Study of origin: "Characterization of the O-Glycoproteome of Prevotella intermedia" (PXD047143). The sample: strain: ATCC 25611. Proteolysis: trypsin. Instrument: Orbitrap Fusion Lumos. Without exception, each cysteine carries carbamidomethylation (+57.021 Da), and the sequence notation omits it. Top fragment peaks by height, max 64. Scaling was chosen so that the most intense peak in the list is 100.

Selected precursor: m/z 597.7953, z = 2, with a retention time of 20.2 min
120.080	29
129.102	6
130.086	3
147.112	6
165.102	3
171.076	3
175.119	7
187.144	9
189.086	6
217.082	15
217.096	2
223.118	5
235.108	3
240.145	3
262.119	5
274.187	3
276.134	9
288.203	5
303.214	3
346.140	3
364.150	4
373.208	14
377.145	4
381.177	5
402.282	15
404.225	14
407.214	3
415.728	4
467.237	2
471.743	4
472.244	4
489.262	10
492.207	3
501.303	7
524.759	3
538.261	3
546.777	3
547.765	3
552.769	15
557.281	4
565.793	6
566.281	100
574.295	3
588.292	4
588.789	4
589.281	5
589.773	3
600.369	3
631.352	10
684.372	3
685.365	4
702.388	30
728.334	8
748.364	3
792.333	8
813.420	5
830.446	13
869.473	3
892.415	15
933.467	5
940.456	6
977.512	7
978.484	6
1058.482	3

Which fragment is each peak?
| m/z | ion |
|---|---|
| 147.112 | y1+ +K |
| 373.208 | y3+ +PE |
| 501.303 | y4+ +K |
| 600.369 | y5+ +V |
| 933.467 | y8+ +DM[Oxidation]A |
| 467.237 | y8++ |
| 262.119 | b2+ +FN |
| 377.145 | b3+ +D |
| 129.102 | y1-H2O+ |
| 130.086 | y1-NH3+ |
| 869.473 | y8-CH4SO+ |
| 565.793 | precursor-CH4SO++ |
| 588.789 | precursor-H2O++ |
| 589.281 | precursor-NH3++ |
| 120.080 | immonium F |

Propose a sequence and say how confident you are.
{"FNDM[Oxidation]AVKPEK": "secure, 99%"}

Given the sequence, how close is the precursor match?
The computed m/z is 597.7948; the error is therefore +0.8 ppm.

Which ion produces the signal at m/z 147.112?
The ion observed at m/z 147.112 is y1+. It represents the last residue (K), charge 1+.

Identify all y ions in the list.
y1, y3, y4, y5 and y8.

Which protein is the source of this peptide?
Dipeptidase (CTM62_11175, A0A2G9IDE7), residues 495 to 504; the same sequence is also encoded elsewhere (other genes: 11).